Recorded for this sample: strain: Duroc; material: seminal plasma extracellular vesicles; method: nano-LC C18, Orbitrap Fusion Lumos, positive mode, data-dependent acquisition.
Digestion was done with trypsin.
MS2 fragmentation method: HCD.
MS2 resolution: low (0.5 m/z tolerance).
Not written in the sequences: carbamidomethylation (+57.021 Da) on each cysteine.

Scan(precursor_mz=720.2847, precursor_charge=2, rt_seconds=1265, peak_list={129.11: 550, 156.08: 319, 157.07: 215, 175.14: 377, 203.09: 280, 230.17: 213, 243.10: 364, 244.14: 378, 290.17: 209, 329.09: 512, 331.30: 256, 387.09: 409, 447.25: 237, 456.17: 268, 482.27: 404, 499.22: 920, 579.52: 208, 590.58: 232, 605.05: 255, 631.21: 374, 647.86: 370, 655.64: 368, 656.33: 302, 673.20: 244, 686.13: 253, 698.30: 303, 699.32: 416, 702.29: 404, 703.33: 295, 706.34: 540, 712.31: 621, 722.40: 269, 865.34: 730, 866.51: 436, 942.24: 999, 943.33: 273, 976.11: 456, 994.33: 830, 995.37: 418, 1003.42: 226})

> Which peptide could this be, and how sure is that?
SDSGVESFDEGSSH
Confidence: almost certain, 99%
Next best: n/a

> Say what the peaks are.
156.08 -> y1, 243.10 -> y2, 387.09 -> y4, 631.21 -> y6, 865.34 -> y8, 994.33 -> y9, 203.09 -> b2, 290.17 -> b3, 329.09 -> b4-H2O, 175.14 -> a2, 866.51 -> y8 M+1, 995.37 -> y9 M+1

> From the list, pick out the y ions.
y1, y2, y4, y6, y8 and y9.

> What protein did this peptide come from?
Epidermal growth factor receptor kinase substrate 8 (EPS8, A0A4X1V8B5), residues 822 to 835; it is shared, with other genes numbering 1.

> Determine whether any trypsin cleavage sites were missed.
None were missed.